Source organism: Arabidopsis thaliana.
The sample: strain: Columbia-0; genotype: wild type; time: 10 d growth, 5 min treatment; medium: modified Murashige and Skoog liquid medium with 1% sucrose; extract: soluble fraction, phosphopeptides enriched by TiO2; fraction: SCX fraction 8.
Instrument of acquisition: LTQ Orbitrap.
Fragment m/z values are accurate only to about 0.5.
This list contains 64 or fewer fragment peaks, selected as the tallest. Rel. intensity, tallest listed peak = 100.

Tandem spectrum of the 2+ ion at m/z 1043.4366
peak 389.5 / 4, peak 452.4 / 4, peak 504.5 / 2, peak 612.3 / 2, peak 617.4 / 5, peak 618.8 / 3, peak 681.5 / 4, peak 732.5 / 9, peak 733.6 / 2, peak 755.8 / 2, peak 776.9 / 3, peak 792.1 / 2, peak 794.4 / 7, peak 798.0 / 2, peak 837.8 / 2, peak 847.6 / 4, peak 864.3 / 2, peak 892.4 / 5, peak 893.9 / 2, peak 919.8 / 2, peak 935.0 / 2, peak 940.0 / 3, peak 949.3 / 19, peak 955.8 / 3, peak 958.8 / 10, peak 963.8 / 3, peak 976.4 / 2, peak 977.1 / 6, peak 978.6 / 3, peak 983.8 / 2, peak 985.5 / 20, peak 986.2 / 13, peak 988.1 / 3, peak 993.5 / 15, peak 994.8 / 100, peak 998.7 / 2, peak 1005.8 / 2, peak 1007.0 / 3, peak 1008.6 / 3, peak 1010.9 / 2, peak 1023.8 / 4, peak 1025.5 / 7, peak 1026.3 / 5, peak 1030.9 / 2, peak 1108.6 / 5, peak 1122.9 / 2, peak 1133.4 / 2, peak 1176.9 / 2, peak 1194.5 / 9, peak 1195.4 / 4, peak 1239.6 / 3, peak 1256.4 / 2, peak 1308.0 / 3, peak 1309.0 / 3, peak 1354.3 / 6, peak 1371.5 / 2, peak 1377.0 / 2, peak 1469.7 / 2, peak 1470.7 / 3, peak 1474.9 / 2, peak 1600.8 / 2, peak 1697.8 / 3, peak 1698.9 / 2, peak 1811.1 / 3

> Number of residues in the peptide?
Residue count: 18.

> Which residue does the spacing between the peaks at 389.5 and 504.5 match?
Peak-to-peak difference 115.0; matches aspartate (D), residue mass 115.0.

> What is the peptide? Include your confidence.
1. AVGSHC[Carbamidomethyl]S[Phospho]LSEMDDLDLTR: 0.98

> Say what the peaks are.
389.5	y3
452.4	b5
504.5	y4
612.3	b6
617.4	y5
681.5	b7-98
732.5	y6
733.6	y6 13C
794.4	b8-98
847.6	y7
864.3	a8
892.4	b8
958.8	y16^2
978.6	y8
994.8	precursor-98^2
1108.6	b10
1194.5	y10
1195.4	y10 13C
1239.6	b11
1371.5	b13-98
1469.7	b13
1474.9	y12
1697.8	b15
1698.9	b15 13C
1811.1	b16